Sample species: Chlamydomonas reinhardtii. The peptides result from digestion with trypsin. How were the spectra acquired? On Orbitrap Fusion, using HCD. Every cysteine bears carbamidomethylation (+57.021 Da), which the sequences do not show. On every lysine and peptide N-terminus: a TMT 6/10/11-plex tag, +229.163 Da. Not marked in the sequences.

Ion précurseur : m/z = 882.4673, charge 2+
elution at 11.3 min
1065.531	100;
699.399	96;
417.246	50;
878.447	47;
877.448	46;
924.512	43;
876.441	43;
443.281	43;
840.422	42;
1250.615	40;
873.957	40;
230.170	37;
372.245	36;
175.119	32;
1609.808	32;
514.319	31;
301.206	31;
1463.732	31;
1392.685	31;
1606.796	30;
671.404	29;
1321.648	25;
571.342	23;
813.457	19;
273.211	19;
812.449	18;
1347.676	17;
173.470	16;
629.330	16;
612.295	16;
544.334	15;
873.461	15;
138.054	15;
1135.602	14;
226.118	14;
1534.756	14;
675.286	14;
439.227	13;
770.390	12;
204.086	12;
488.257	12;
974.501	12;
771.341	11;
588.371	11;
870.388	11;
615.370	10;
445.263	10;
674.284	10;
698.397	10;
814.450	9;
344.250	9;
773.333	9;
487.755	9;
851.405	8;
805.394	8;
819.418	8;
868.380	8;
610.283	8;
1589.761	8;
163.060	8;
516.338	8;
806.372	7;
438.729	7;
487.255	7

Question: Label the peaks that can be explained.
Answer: 175.119 [y_1] | 226.118 [int(QP)] | 230.170 [tag ion] | 273.211 [a_1] | 301.206 [b_1] | 344.250 [a_2] | 372.245 [b_2] | 417.246 [y_3] | 443.281 [b_3] | 514.319 [b_4] | 571.342 [b_5] | 612.295 [y_5-NH3] | 629.330 [y_5] | 671.404 [a_6] | 699.399 [b_6] | 840.422 [y_7] | 873.461 [precursor-H2O^2] | 873.957 [precursor-NH3^2] | 924.512 [b_8] | 1065.531 [y_9] | 1135.602 [b_10] | 1250.615 [y_11] | 1321.648 [y_12] | 1347.676 [b_12] | 1392.685 [y_13] | 1463.732 [y_14]

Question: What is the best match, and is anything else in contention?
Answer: AAAAGQPQPNPDLER
Match confidence: 0.99

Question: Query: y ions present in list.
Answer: y1, y3, y5, y7, y9, y11, y12, y13 and y14.

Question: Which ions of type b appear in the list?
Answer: b1, b2, b3, b4, b5, b6, b8, b10 and b12.